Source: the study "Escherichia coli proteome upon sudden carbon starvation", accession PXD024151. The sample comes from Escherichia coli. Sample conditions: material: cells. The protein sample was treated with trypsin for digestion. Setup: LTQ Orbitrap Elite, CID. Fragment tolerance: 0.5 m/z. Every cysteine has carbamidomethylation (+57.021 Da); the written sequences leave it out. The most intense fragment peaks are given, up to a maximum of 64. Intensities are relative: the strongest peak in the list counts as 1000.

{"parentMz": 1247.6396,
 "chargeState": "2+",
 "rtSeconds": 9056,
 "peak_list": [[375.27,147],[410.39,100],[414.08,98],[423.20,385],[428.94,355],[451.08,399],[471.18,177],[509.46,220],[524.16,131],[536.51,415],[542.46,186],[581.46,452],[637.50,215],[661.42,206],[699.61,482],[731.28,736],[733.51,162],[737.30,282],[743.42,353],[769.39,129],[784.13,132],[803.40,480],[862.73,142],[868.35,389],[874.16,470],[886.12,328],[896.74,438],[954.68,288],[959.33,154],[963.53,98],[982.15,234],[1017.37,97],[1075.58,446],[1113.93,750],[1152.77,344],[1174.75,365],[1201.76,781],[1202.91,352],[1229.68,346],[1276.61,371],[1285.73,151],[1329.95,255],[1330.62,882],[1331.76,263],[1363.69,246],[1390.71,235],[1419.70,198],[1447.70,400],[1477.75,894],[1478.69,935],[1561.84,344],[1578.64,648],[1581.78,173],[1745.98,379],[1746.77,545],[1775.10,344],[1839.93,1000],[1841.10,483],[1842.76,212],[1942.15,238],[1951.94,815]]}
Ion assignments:
y7 731.28
y9 959.33
y12 1201.76
y13 1330.62
y14 1477.75
y15 1578.64
y17 1839.93
b11 1017.37
y5-H2O 471.18
b6-H2O 423.20
b8-H2O 637.50
b14-NH3 1390.71
y12+i 1202.91
y13+i 1331.76
y14+i 1478.69
y17+i 1841.10
Suggested sequence: ALAGAGLTCTTFENGAEVLEALASK
Estimated probability: 0.90
Elemental formula: C107H176N28O38S; Error: +9.0 ppm; Cleavages seen: 7 of 24; Protein match: DNA-binding transcriptional regulator NtrC (glnG, P0AFB9); Species: Escherichia coli; Observed mass: 2493.265 Da